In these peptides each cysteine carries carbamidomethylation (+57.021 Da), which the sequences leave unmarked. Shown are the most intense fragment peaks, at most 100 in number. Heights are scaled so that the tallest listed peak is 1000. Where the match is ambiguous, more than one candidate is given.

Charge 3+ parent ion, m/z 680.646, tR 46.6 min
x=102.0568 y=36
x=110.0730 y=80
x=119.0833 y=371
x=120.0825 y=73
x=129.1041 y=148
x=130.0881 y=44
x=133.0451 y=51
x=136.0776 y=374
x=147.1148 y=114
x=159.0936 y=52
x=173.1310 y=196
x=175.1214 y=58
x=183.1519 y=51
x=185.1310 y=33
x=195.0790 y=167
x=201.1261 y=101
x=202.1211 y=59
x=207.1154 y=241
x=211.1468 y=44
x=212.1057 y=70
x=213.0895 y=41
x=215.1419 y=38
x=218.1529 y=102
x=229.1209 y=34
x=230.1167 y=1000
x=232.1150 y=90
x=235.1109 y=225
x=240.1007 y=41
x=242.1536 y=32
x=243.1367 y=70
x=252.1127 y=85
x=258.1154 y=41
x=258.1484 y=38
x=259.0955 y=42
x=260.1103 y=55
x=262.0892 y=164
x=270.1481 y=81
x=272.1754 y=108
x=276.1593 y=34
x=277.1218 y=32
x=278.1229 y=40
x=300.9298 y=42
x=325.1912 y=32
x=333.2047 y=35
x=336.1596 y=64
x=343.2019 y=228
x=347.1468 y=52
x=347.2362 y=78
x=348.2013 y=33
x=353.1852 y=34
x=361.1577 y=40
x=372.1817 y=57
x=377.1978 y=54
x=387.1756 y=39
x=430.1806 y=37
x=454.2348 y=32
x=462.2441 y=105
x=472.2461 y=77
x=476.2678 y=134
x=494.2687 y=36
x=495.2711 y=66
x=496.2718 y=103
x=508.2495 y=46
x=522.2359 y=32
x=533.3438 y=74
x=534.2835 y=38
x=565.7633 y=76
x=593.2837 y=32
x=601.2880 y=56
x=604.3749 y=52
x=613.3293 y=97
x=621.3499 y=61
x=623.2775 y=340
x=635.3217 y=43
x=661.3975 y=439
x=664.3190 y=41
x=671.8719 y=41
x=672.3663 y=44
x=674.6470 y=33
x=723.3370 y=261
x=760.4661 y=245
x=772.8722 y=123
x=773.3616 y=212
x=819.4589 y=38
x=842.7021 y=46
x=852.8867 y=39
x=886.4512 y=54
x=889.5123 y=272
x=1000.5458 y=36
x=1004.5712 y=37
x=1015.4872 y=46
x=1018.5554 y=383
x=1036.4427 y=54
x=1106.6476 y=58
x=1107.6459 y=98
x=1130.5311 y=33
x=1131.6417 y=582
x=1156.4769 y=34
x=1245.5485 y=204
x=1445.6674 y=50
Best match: YATCVSIN[+0.9840]DEICHGFPR
Chance of being right: 99%
Theoretical neutral mass: 2038.8877 Da
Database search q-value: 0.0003
Observed mass: 2038.916 Da
Stretches of unproven order: Y1-A2, S6-I7, G14-F15
Interpreted peaks:
immonium E: 102.06
immonium H: 110.07
immonium F: 120.08
immonium C(cam): 133.05
immonium Y: 136.08
y1: 175.12
a2: 207.12
b2: 235.11
y2: 272.18
b3: 336.16
int TCV: 361.16
y4: 476.27
y8(2+): 508.25
y9(2+): 565.76
y5: 613.33
y10(2+): 623.28
parent-18(3+): 674.65
y12(2+): 723.34
y13(2+): 772.87
y6: 773.36
y14(2+): 852.89
y7: 886.45
y8: 1015.49
y10: 1245.55
y12: 1445.67

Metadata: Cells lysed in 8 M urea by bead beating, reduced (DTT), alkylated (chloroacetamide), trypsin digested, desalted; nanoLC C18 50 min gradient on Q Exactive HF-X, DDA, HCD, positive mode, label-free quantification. Sample details: material: bacterial cells; medium: meat simulation medium; time: exponential growth phase. Proteins were proteolysed with trypsin. Recorded with HCD fragmentation (instrument: Q Exactive HF-X).